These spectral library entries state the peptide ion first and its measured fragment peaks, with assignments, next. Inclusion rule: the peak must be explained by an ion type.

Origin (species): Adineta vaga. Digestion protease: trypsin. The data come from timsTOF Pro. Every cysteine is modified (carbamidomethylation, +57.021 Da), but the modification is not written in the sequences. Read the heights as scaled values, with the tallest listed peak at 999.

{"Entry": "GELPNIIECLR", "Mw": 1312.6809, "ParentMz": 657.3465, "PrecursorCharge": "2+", "ions": {"212.104": [21, "int PN"], "325.188": [28, "int LPN"], "438.271": [24, "int LPNI"], "448.235": [61, "y3"], "494.228": [14, "b5-NH3"], "559.268": [12, "y4-H2O"], "564.316": [70, "y9^2"], "577.277": [196, "y4"], "607.309": [23, "b6-NH3"], "648.343": [14, "prec-H2O^2"], "648.832": [21, "prec-NH3^2"], "690.359": [385, "y5"], "803.444": [159, "y6"], "900.462": [13, "y7-NH3"], "917.486": [159, "y7"], "997.515": [55, "y8-NH3"], "1014.542": [999, "y8"], "1110.602": [18, "y9-NH3"]}}
P(correct): 99%

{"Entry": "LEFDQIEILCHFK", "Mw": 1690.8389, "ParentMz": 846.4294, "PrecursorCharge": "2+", "ions": {"215.138": [22, "a2"], "243.136": [35, "b2"], "294.185": [19, "y2"], "357.179": [22, "int DQI"], "390.207": [21, "b3"], "391.160": [58, "int FDQ"], "431.241": [100, "y3"], "505.230": [88, "b4"], "524.268": [29, "int ILCH"], "591.273": [228, "y4"], "594.319": [55, "y9^2"], "605.293": [55, "a5"], "615.279": [56, "b5-H2O"], "633.289": [133, "b5"], "704.356": [210, "y5"], "728.365": [21, "b6-H2O"], "746.379": [111, "b6"], "780.889": [22, "y12-H2O^2"], "817.439": [228, "y6"], "837.917": [53, "prec-NH3^2"], "875.416": [56, "b7"], "928.473": [68, "y7-H2O"], "946.482": [386, "y7"], "988.496": [54, "b8"], "1059.562": [169, "y8"], "1169.611": [38, "y9-H2O"], "1187.622": [113, "y9"], "1302.649": [140, "y10"], "1449.724": [355, "y11"], "1578.765": [67, "y12"], "1691.849": [999, "prec"]}}
P(correct): 99%

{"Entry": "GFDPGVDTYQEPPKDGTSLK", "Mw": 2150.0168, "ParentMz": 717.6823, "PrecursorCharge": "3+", "ions": {"323.211": [15, "int PPK"], "369.178": [63, "int DPGV"], "474.201": [35, "b5"], "845.467": [40, "y8"], "942.528": [71, "y9"], "1199.635": [21, "y11"], "1362.689": [69, "y12"], "1463.739": [79, "y13"], "1578.769": [160, "y14"], "1677.838": [108, "y15"], "1734.857": [156, "y16"], "1831.909": [999, "y17"], "1946.937": [262, "y18"]}}
P(correct): 99%

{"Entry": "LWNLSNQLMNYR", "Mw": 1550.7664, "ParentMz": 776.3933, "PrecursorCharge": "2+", "ions": {"272.175": [111, "a2"], "300.171": [273, "b2"], "301.128": [118, "int WN"], "338.183": [97, "y2"], "414.215": [531, "b3"], "452.226": [190, "y3"], "499.305": [44, "a4"], "527.299": [104, "b4"], "566.242": [36, "y4-NH3"], "569.789": [43, "y9^2"], "583.265": [404, "y4"], "614.332": [40, "b5"], "696.351": [400, "y5"], "728.369": [41, "b6"], "824.409": [267, "y6"], "839.406": [58, "b7-NH3"], "856.433": [71, "b7"], "921.423": [104, "y7-NH3"], "938.451": [430, "y7"], "952.491": [47, "b8-NH3"], "969.518": [35, "b8"], "1025.483": [999, "y8"], "1138.567": [436, "y9"], "1235.587": [149, "y10-NH3"], "1252.610": [791, "y10"], "1421.666": [234, "y11-NH3"], "1438.692": [169, "y11"]}}
P(correct): 99%